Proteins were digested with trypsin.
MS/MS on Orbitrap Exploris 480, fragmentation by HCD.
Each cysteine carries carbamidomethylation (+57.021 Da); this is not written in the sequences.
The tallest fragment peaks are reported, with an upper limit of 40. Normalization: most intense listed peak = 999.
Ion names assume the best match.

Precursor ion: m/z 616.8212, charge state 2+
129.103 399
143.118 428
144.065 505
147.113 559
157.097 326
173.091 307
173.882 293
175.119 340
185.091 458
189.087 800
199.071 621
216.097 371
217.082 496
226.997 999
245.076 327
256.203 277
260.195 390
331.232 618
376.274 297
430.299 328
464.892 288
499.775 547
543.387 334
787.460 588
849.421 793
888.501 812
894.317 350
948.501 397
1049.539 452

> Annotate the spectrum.
  129.103 y1-H2O
  147.113 y1
  189.087 a2
  199.071 b2-H2O
  217.082 b2
  245.076 int DE
  260.195 y2
  331.232 y3
  430.299 y4
  499.775 y9-H2O++
  543.387 y5
  787.460 y7
  888.501 y8

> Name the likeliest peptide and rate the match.
DTQTDEIVALK [99%]